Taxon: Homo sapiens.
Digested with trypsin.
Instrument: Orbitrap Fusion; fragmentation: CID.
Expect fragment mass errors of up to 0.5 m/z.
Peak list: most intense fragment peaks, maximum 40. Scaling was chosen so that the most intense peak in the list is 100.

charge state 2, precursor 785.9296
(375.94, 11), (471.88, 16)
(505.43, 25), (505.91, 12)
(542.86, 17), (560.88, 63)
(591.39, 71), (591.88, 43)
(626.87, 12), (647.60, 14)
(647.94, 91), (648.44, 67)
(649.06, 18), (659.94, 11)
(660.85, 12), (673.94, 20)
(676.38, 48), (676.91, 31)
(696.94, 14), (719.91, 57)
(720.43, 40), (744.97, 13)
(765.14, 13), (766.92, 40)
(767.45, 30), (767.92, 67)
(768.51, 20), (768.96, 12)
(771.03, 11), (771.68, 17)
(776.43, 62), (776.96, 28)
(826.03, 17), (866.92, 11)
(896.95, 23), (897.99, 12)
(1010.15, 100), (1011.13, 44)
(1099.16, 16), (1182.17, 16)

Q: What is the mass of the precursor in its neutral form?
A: In daltons, 1569.845, from (m/z − 1.00728) × 2.

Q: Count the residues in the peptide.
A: Length: 13 residues.

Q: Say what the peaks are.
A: 560.88 y6+; 673.94 y7+ +L; 744.97 y8+ +A; 1099.16 y11+ +PQE; 471.88 b2+ +(+229.16)-EL; 696.94 b4+ +PQ; 826.03 b5+ +E; 1010.15 b7+ +AL; 1182.17 b9+ +DG; 542.86 y6-H2O+; 776.43 prec-H2O++; 1011.13 b7+ iso1

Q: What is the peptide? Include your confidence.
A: (+229.16)-ELPQEALDGLGSL, confident, 99%